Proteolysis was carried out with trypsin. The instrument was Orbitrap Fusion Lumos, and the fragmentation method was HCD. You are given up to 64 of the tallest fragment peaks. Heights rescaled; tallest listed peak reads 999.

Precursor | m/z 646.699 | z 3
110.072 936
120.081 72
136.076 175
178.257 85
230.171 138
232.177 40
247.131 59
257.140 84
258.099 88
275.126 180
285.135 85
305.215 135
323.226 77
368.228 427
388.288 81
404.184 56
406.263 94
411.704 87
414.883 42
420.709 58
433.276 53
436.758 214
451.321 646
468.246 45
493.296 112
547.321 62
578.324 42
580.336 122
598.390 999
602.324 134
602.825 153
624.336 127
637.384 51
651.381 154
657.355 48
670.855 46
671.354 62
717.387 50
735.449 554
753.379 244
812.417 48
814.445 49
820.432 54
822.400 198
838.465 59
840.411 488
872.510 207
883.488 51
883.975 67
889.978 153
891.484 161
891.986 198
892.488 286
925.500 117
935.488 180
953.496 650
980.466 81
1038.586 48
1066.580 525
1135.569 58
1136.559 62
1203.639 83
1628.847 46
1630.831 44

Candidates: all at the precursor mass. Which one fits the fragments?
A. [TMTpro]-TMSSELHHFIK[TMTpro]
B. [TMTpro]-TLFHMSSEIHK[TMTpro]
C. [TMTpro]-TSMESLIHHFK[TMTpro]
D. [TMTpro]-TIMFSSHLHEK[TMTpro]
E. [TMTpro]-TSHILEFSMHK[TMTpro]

It is C, [TMTpro]-TSMESLIHHFK[TMTpro]. Looking at matched b and y ions, we get 6 for A, 2 for B, 16 for C, 2 for D and 3 for E.

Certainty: very strong, 99%
Fragment ions: 110.07: immonium H | 120.08: immonium F | 247.13: internal HH-CO | 257.14: internal HF-CO | 275.13: internal HH | 285.14: internal HF | 305.22: intact tag | 368.23: y3 2+ | 406.26: b1 | 436.76: y4 2+ | 451.32: y1 | 493.30: b2 | 598.39: y2 | 602.32: b8 2+ | 602.83: b8 2+ M+1 | 624.34: b3 | 670.86: b9 2+ | 671.35: b9 2+ M+1 | 735.45: y3 | 753.38: b4 | 812.42: a5 | 822.40: b5-H2O | 840.41: b5 | 872.51: y4 | 925.50: a6 | 935.49: b6-H2O | 953.50: b6 | 1038.59: a7 | 1066.58: b7 | 1203.64: b8